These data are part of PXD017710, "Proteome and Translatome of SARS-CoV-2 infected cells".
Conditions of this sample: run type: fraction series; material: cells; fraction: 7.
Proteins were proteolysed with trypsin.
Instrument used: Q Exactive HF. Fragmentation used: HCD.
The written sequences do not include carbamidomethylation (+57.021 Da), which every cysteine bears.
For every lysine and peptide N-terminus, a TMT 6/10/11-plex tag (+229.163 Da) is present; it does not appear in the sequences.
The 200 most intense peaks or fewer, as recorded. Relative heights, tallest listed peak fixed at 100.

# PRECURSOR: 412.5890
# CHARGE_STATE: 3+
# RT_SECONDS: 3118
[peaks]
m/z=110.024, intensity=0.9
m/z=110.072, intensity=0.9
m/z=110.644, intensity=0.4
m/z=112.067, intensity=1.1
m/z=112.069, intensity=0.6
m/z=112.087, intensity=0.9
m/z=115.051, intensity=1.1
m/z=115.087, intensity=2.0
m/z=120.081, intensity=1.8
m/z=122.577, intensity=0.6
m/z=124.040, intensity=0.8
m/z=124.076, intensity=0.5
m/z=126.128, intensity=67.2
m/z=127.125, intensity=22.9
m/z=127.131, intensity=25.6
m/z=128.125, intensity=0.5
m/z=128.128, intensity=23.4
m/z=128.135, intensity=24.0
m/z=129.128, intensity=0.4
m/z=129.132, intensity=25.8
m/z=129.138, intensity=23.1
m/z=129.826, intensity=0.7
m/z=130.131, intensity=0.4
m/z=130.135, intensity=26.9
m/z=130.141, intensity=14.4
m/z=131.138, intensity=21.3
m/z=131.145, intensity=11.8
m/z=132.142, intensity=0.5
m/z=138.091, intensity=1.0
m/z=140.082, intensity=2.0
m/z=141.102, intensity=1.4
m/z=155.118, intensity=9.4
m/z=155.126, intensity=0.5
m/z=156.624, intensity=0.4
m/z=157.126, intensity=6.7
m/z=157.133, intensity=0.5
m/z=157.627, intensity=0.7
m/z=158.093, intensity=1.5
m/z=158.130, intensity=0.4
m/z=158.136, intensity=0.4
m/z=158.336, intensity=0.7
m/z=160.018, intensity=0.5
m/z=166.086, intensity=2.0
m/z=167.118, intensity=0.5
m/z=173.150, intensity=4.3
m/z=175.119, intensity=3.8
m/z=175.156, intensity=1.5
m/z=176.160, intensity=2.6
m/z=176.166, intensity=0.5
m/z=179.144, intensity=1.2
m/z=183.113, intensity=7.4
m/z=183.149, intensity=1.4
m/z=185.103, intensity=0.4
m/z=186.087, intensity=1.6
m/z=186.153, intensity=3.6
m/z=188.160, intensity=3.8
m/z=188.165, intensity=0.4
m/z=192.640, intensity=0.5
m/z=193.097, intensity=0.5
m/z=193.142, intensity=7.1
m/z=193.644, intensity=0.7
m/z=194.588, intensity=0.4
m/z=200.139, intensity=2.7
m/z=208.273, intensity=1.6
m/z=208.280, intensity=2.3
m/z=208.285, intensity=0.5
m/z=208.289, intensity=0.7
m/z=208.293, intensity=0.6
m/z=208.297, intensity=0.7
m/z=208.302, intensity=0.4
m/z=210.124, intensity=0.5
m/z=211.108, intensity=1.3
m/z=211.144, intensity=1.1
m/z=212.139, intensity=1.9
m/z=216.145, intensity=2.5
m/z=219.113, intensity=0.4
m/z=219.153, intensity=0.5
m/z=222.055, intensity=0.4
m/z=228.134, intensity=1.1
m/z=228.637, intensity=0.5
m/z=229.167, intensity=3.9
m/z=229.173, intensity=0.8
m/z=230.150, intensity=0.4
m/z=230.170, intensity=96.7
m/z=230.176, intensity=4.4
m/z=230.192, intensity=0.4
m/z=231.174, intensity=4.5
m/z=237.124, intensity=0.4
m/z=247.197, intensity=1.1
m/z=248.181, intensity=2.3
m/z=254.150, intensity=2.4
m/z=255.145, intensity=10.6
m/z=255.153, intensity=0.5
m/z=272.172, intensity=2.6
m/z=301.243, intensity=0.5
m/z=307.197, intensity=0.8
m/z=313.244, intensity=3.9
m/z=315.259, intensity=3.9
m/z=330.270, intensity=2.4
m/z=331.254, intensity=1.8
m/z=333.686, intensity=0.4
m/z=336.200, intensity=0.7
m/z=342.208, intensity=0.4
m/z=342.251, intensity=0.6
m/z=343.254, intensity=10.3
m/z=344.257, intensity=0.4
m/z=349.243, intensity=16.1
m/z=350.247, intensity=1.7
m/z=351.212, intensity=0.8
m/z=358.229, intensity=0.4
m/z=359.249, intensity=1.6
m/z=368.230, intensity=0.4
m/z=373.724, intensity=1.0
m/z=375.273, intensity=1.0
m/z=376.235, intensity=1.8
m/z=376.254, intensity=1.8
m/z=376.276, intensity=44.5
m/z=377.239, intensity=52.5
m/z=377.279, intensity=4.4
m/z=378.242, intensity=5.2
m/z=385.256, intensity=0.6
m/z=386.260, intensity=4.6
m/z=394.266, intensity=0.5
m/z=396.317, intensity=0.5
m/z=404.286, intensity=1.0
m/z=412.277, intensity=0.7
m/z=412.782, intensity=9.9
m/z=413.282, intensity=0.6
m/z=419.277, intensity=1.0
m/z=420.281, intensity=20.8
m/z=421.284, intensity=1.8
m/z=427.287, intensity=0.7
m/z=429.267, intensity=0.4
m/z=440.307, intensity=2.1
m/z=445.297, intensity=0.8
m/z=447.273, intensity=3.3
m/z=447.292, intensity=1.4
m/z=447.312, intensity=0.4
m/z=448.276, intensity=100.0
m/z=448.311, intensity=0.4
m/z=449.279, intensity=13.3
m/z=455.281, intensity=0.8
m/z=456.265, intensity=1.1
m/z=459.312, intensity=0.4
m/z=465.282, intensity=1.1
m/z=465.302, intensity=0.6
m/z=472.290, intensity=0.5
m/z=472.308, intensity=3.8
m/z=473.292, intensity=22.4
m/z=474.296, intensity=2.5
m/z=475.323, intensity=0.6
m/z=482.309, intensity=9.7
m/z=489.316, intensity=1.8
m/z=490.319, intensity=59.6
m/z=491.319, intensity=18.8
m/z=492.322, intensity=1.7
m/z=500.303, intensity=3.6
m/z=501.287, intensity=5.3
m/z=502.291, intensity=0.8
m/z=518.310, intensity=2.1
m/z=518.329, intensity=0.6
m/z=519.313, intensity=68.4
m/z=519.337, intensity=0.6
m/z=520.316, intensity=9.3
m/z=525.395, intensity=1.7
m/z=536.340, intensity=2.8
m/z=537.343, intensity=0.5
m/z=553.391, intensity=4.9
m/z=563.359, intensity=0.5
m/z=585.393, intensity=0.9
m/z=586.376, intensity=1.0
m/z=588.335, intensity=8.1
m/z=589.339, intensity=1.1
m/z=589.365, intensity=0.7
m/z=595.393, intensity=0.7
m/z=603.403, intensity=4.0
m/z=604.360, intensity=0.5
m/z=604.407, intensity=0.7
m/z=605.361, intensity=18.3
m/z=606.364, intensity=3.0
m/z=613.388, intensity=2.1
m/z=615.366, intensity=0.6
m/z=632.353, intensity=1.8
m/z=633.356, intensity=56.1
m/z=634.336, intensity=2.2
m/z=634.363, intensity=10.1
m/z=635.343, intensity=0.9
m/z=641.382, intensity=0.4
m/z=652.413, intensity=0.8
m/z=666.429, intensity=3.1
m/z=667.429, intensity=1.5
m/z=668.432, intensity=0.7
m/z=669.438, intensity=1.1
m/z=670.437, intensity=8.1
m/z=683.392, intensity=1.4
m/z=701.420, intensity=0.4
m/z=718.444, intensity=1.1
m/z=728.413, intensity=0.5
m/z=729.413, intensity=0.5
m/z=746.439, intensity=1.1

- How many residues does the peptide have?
  7 residues long.

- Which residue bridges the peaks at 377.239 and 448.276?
  Observed difference: 71.037. Matching residue: alanine (A). Residue mass: 71.037.

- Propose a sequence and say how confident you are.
  FAANINK (99%)

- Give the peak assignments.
  120.081: imm F; 126.128: reporter ion; 127.125: reporter ion; 127.131: reporter ion; 128.125: reporter ion; 128.128: reporter ion; 128.135: reporter ion; 129.128: reporter ion; 129.132: reporter ion; 129.138: reporter ion; 130.131: reporter ion; 130.135: reporter ion; 130.141: reporter ion; 131.138: reporter ion; 131.145: reporter ion; 132.142: reporter ion M+1; 158.093: internal-AN-CO; 186.087: internal-AN; 200.139: internal-NI-CO; 228.134: internal-NI; 230.170: intact tag; 231.174: intact tag M+1; 349.243: a1; 350.247: a1 M+1; 359.249: y1-NH3; 376.276: y1; 377.239: b1; 377.279: y1 M+1; 378.242: b1 M+1; 420.281: a2; 421.284: a2 M+1; 448.276: b2; 449.279: b2 M+1; 472.308: y2-H2O; 473.292: y2-NH3; 474.296: y2-NH3 M+1; 490.319: y2; 491.319: y2 M+1; 492.322: y2 M+2; 519.313: b3; 520.316: b3 M+1; 585.393: y3-H2O; 586.376: y3-NH3; 603.403: y3; 604.407: y3 M+1; 605.361: a4; 606.364: a4 M+1; 633.356: b4; 634.363: b4 M+1; 718.444: a5; 746.439: b5

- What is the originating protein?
  Aspartate--tRNA ligase, cytoplasmic (DARS1, P14868), residues 104 to 110.

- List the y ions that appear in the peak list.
  y1, y2 and y3.